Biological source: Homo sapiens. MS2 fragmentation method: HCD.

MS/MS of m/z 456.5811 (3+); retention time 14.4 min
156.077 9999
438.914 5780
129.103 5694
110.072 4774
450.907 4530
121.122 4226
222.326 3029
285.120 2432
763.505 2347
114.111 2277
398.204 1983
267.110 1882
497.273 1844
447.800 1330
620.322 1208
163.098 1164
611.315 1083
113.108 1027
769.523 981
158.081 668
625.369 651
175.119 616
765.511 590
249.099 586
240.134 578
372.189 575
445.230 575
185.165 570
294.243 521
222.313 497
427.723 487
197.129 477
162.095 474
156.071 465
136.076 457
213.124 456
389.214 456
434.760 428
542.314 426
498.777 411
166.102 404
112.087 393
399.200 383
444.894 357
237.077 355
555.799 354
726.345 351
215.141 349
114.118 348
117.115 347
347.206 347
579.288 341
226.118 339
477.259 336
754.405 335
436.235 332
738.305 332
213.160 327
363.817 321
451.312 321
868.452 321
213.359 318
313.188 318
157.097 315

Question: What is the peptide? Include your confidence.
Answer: KENKNEKVIEH (99%)

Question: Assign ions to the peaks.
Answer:
ion	m/z
immonium H	110.072
y1	156.077
int(VI-CO)	185.165
int(VI)	213.160
b2-H2O	240.134
y2-H2O	267.110
y2	285.120
y5(2+)	313.188
b3	372.189
y3	398.204
b7-NH3(2+)	427.723
b7(2+)	436.235
precursor-NH3(3+)	450.907
b8-NH3(2+)	477.259
y4	497.273
y8(2+)	498.777
b9(2+)	542.314
y9(2+)	555.799
y10-H2O(2+)	611.315
y10(2+)	620.322
y5	625.369
b6-NH3	726.345
y6	754.405
y7	868.452

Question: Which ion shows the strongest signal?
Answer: What appears at m/z 156.077 is y1, namely the last residue (H), charge 1+.